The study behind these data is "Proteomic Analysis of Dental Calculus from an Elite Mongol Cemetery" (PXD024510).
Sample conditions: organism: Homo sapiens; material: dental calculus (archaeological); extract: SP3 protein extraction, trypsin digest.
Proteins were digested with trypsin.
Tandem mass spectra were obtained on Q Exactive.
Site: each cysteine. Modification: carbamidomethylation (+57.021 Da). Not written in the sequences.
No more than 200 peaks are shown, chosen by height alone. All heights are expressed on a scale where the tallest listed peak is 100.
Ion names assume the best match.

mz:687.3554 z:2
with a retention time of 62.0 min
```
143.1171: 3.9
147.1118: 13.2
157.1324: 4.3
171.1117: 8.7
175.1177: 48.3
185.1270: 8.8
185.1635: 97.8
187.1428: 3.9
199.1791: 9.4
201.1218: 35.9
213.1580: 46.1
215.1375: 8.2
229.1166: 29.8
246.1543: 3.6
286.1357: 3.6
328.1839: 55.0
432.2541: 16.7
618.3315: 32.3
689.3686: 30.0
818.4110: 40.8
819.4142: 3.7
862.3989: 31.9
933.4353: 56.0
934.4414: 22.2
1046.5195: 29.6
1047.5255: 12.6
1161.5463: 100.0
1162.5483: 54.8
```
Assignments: 143.1171 -> VA-CO internal, 171.1117 -> VA internal, 175.1177 -> y1, 185.1635 -> a2, 201.1218 -> LD-CO internal, 213.1580 -> b2, 229.1166 -> LD internal, 246.1543 -> y2, 328.1839 -> b3, 432.2541 -> y4, 618.3315 -> y5, 689.3686 -> y6, 818.4110 -> y7, 819.4142 -> y7 isotope, 933.4353 -> y8, 934.4414 -> y8 isotope, 1046.5195 -> y9, 1047.5255 -> y9 isotope, 1161.5463 -> y10, 1162.5483 -> y10 isotope
Best match: VLDLDEAWSVAR - 0.99
Mass error: -1.8 ppm | Intensity explained: 90% | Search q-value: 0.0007 | Measured neutral mass: 1372.696 Da | Residues whose order the peaks leave open: V1-L2, S9-V10